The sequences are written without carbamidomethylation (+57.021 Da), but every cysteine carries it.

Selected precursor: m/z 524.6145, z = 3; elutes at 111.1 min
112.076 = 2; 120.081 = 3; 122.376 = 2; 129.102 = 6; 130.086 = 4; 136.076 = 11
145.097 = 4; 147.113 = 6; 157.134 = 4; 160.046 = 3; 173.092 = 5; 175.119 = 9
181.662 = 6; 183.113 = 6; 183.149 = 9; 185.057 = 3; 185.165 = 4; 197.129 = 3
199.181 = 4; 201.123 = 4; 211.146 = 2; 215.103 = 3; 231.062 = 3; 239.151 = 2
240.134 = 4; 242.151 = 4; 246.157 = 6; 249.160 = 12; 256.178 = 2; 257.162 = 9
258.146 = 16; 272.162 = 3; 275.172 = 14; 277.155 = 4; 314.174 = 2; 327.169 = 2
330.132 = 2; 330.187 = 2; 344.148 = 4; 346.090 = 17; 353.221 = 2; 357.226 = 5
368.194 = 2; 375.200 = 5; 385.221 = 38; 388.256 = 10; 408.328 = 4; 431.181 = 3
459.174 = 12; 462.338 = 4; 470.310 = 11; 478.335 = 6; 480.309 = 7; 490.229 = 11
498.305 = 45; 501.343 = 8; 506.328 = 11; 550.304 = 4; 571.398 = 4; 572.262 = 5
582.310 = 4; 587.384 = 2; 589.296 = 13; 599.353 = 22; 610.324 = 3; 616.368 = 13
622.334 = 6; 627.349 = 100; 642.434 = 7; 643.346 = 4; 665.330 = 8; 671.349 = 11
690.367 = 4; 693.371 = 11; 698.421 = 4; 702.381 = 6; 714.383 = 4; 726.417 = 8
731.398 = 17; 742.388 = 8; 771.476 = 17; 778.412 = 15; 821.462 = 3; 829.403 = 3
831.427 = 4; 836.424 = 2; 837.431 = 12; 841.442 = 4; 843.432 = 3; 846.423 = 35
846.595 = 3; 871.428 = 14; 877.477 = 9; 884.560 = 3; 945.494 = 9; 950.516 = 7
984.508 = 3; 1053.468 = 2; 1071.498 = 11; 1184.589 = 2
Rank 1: RVEIEVDDDLIQK, very strong
Modified residues: none; Calculated mass: 1570.8203 Da; Mass error: +0.9 ppm; Intensity explained: 56%; Bond coverage: 11 of 12; Protein match: Uncharacterized protein Rv0634A (Rv0634A, P9WKS5); Position in protein: 17-29; Protein's organism: Mycobacterium tuberculosis; Order not fixed by the main ion series: R1-V2
Interpreted peaks: y1 = 147.113, y2 = 275.172, y3 = 388.256, y4 = 501.343, y5 = 616.368, y6 = 731.398, y7 = 846.423, y8 = 945.494, b2 = 256.178, b3 = 385.221, b4 = 498.305, b5 = 627.349, b5 2+ = 314.174, b6 = 726.417, b7 = 841.442, b9 = 1071.498, b10 = 1184.589, y1-H2O = 129.102, y1-NH3 = 130.086, y2-H2O = 257.162, y2-NH3 = 258.146, y7-NH3 = 829.403, b2-NH3 = 239.151, b2-NH3 2+ = 120.081, b3-NH3 = 368.194, b5-NH3 = 610.324, a3 = 357.226, a4 = 470.310, a5 = 599.353, a6 = 698.421, VD internal = 215.103, DD internal = 231.062, IQ internal = 242.151, VDD internal = 330.132, EVD internal = 344.148, DDD internal = 346.090, EVDD internal = 459.174
Probable co-eluting peptide: RDLGASAAELVDEAR/3 at m/z 524.94, with y1 = 175.119, y2 = 246.157, y3 = 375.200, y4 = 490.229, y5 = 589.296, b7 = 671.349, y6 = 702.381, b8 = 742.388, y7 = 831.427, b9 = 871.428, b10 = 984.508

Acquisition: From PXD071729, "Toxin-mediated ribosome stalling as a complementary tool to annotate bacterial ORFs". Sample from Mycobacterium tuberculosis H37Rv. Proteins were proteolysed with trypsin. Analysis was carried out on Orbitrap Eclipse.